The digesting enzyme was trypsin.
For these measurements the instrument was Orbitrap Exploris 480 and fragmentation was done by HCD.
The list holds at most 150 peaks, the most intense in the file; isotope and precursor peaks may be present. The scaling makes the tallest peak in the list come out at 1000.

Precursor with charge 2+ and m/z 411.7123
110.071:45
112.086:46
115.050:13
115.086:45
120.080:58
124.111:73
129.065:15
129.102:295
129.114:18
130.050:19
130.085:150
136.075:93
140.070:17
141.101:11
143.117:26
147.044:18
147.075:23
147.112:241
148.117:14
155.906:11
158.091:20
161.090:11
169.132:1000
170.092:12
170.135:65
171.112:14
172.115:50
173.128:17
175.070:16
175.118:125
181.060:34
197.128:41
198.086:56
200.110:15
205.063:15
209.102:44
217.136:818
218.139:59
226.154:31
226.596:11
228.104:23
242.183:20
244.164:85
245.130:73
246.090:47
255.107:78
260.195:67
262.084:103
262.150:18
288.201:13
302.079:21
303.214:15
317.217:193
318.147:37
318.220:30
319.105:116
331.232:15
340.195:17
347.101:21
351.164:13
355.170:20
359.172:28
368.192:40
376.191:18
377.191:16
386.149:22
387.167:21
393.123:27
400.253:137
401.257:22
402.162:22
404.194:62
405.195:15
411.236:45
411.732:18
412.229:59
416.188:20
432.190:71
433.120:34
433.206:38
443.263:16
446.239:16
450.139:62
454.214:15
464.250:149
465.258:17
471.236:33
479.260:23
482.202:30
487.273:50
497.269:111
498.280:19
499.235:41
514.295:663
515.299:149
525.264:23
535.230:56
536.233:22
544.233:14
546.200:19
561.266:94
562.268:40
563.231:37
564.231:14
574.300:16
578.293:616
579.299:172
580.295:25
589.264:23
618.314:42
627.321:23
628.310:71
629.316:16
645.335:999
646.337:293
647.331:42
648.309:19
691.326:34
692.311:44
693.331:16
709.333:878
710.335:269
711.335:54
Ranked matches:
1. IMNM[Oxidation]GLK (prob. 99%)
PTMs: oxidation on M4
Molecular formula: C34H63N9O10S2
Precursor error: -4.7 ppm
Matched intensity: 65%
Bond coverage: 6 of 6
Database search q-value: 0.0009
Observed mass: 821.410 Da
Residues whose order the peaks leave open: none
Annotated peaks:
mz,ion
147.11,y1
260.20,y2
317.22,y3
464.25,y4
578.29,y5
709.33,y6
355.17,y6 2+
245.13,b2
359.17,b3
563.23,b5
129.10,y1-H2O
130.09,y1-NH3
242.18,y2-H2O
400.25,y4-CH4SO
446.24,y4-H2O
514.30,y5-CH4SO
561.27,y5-NH3
645.34,y6-CH4SO
692.31,y6-NH3
546.20,b5-NH3
217.14,a2
535.23,a5
318.15,int. M[Oxidation]GL
319.11,int. NM[Oxidation]G
393.12,int. MNM[Oxidation]
432.19,int. NM[Oxidation]GL
148.12,y1 13C
218.14,a2 13C
318.22,y3 13C
401.26,y4-CH4SO 13C
465.26,y4 13C
515.30,y5-CH4SO 13C
536.23,a5 13C
562.27,y5-NH3 13C
564.23,b5 13C
579.30,y5 13C
646.34,y6-CH4SO 13C
710.34,y6 13C
711.34,y6 13C2